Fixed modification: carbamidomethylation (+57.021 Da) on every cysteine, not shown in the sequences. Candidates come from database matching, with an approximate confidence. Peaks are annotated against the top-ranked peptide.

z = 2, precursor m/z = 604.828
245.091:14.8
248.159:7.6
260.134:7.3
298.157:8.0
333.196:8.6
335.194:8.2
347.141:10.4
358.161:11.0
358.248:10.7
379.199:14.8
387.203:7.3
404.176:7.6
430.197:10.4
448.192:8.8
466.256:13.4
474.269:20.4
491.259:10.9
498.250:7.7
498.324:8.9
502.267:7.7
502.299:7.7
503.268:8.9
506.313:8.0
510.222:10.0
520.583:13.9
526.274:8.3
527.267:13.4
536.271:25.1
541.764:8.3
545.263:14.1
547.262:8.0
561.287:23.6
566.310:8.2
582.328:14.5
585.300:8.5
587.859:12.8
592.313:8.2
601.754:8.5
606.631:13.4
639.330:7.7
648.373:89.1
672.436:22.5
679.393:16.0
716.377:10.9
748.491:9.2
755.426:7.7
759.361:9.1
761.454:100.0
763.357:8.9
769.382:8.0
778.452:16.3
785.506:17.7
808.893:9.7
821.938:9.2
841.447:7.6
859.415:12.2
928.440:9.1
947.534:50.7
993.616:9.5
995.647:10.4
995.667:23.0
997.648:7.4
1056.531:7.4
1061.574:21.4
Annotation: [(245.091, "b2-NH3"), (333.196, "y2"), (448.192, "b3"), (474.269, "y7++"), (502.267, "int(WITT)"), (561.287, "b4"), (648.373, "y5"), (761.454, "y6"), (947.534, "y7"), (1061.574, "y8")]
Interpretation: FNWITTLWK (high)
Mods: none | Elemental formula: C61H85N13O13 | Measured neutral mass: 1207.641 Da | Cleavage: one end was not made by the enzyme | Order taken from the database: T5-L7, W8-K9

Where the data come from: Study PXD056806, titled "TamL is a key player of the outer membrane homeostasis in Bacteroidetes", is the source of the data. The sample originates from Flavobacterium johnsoniae. Recorded for this sample: medium: CYE medium. Enzyme used for proteolysis: trypsin. The mass spectrometer was timsTOF Pro.